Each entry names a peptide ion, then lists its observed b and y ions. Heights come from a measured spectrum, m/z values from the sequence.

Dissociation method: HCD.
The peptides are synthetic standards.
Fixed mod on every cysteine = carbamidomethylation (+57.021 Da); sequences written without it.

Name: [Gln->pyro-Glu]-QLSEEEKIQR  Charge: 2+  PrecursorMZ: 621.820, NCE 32
175.119	54	y1
225.123	12	b2
303.178	79	y2
312.155	39	b3
337.203	7	y5(2+)
401.725	24	y6(2+)
416.262	97	y3
441.198	24	b4
466.246	23	y7(2+)
509.762	98	y8(2+)
544.357	80	y4
566.304	5	y9(2+)
570.241	17	b5
673.399	100	y5
699.283	8	b6
802.442	79	y6
931.484	24	y7
940.462	16	b8
1018.516	21	y8
1068.521	7	b9

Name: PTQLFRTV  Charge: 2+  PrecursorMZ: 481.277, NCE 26
118.086	14	y1
199.108	33	b2
219.134	9	y2
327.166	17	b3
372.214	6	b6(2+)
375.235	9	y3
382.227	4	y6(2+)
422.737	8	b7(2+)
432.751	7	y7(2+)
440.250	8	b4
522.303	36	y4
635.388	54	y5
743.420	5	b6
763.446	100	y6
864.494	83	y7

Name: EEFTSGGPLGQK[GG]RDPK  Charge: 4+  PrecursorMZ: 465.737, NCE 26
147.113	5	y1
244.166	100	y2
259.092	6	b2
384.888	11	y9(3+)
403.895	3	y10(3+)
406.161	2	b3
451.913	5	y12(3+)
471.759	13	y7(2+)
485.595	4	y13(3+)
507.209	2	b4
528.301	13	y8(2+)
534.618	1	y14(3+)
576.828	28	y9(2+)
605.339	12	y10(2+)
633.849	30	y11(2+)
651.262	1	b6
677.365	26	y12(2+)
708.284	5	b7
727.889	6	y13(2+)
942.512	1	y7

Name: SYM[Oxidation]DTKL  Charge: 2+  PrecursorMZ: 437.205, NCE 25
132.102	9	y1
251.103	23	b2
260.197	6	y2
312.157	4	y5(2+)
361.245	15	y3
371.657	6	b6(2+)
393.689	26	y6(2+)
398.138	6	b3
476.271	15	y4
513.165	6	b4
614.213	10	b5
623.307	100	y5
786.370	6	y6

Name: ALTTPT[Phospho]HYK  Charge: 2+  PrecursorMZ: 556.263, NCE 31
147.113	24	y1
185.128	100	b2
286.176	28	b3
310.176	23	y2
363.155	26	y5(2+)
413.678	7	y6(2+)
447.235	33	y3
464.202	6	y7(2+)
520.744	6	y8(2+)
725.302	58	y5
826.349	34	y6
927.397	73	y7

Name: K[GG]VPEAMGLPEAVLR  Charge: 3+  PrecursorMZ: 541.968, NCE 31
175.119	4	y1
288.203	2	y2
342.214	5	b2
342.706	70	y6(2+)
385.697	1	b6(2+)
387.271	2	y3
399.248	2	y7(2+)
414.208	3	b7(2+)
458.309	15	y4
568.309	1	b4
587.351	13	y5
639.346	13	b5
641.845	1	y12(2+)
684.404	100	y6
770.387	3	b6
827.408	41	b7
854.509	7	y8
940.492	10	b8
1056.587	1	y10

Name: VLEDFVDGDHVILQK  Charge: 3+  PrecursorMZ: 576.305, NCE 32
147.113	37	y1
213.160	100	b2
275.171	30	y2
342.202	7	b3
369.237	7	y6(2+)
388.255	52	y3
455.261	22	y8(2+)
457.229	4	b4
501.340	37	y4
512.775	33	y9(2+)
562.309	44	y10(2+)
600.408	19	y5
635.843	44	y11(2+)
693.357	48	y12(2+)
737.467	22	y6
757.878	67	y13(2+)
814.420	22	y14(2+)
852.494	7	y7
909.515	44	y8
1024.542	89	y9
1123.611	30	y10
1127.500	22	b10
1270.679	4	y11
1385.706	4	y12

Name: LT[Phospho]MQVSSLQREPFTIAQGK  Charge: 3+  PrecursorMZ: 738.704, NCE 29
147.113	5	y1
204.134	23	y2
295.105	7	b2
332.193	11	y3
403.230	25	y4
516.314	7	y5
573.817	4	y10(2+)
617.362	7	y6
637.846	11	y11(2+)
694.388	7	y12(2+)
737.904	18	y13(2+)
781.420	100	y14(2+)
830.954	69	y15(2+)
861.483	13	y8
894.984	48	y16(2+)
960.504	30	y17(2+)